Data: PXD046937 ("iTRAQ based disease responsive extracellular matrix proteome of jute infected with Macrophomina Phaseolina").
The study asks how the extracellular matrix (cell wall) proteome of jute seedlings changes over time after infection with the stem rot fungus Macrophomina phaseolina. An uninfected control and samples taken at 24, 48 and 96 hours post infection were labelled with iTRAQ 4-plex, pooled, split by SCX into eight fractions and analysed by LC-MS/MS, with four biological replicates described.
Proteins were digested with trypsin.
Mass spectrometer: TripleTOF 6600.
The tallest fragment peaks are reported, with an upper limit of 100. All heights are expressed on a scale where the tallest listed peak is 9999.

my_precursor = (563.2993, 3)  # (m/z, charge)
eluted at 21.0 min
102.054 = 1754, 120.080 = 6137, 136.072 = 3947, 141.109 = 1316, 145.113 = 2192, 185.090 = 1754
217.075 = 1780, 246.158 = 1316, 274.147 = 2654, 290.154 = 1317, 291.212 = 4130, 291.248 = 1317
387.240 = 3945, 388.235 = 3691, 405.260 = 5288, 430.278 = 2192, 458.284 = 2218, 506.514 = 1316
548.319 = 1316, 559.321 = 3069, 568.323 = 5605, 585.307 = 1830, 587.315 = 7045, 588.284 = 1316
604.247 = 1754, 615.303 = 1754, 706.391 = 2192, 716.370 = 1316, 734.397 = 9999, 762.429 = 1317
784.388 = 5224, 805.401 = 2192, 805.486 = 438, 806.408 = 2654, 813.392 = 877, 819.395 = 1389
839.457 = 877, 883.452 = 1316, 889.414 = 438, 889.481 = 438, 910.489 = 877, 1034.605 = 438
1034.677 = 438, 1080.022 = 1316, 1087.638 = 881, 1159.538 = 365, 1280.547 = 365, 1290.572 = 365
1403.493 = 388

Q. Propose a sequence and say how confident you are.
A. (itraq4)-EIAEFAVSEYNK(itraq4) - 0.99

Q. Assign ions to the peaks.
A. 102.054 (E immonium), 120.080 (F immonium), 246.158 (a1), 274.147 (b1), 291.212 (y1), 387.240 (b2), 388.235 (y2-17), 405.260 (y2), 430.278 (a3), 559.321 (a4), 568.323 (y3), 587.315 (b4), 706.391 (a5), 716.370 (b5-18), 734.397 (b5), 784.388 (y5), 883.452 (y6)

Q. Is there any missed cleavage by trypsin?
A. Count: 0.

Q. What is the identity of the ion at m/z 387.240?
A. What appears at m/z 387.240 is b2, namely the first 2 residues (EI), charge 1+.

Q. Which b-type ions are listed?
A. b1, b2, b4 and b5.

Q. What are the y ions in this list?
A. y1, y2, y3, y5 and y6.